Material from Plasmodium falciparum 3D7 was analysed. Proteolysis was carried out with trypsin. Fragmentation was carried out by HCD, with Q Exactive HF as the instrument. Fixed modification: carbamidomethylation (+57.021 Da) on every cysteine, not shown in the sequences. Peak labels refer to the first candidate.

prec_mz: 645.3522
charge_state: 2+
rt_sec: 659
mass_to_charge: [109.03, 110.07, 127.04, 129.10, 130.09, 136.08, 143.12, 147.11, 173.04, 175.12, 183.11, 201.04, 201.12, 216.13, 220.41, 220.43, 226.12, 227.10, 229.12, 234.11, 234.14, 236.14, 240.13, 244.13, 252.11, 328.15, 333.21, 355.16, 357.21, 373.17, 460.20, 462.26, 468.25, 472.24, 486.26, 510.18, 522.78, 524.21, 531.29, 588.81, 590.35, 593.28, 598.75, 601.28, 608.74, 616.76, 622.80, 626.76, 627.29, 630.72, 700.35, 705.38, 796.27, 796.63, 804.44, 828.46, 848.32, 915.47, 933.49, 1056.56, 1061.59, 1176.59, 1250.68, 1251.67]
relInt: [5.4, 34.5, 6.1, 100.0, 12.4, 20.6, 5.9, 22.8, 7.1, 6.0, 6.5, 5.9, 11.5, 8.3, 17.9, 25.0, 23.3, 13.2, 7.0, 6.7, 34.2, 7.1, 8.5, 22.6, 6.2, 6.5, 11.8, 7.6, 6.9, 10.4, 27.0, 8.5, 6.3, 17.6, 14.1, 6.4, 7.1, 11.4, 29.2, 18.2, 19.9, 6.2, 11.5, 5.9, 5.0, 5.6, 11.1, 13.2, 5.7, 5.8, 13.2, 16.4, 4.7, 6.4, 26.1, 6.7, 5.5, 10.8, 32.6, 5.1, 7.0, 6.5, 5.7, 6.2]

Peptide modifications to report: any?
No modification to report.

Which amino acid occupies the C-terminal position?
K, lysine.

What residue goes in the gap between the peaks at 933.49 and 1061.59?
Delta = 128.10; match: lysine (K) (residue mass 128.09).

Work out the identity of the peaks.
129.10  y1-H2O+
234.14  y2+
933.49  y8+
531.29  y9++
804.44  y7+
147.11  y1+
244.13  internal-DK
590.35  y5+
588.81  y10++
472.24  internal-DKEV
705.38  y6+
486.26  b4+
700.35  b6+
130.09  y1-NH3+
333.21  y3+
201.12  a2+
915.47  y8-H2O+
373.17  internal-DKE
462.26  y4+
216.13  y2-H2O+
355.16  internal-DKE-H2O
522.78  y9-NH3++
229.12  b2+
1061.59  y9+
357.21  b3+
828.46  b7+
468.25  b4-H2O+
1056.56  b9+

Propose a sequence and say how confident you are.
1. IDKEVDKEVSK: 0.99

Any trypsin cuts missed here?
The sequence shows 2: after K3 and K7.

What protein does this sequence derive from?
Circumsporozoite protein (PF3D7_0220000, O96275), residues 1393 to 1403.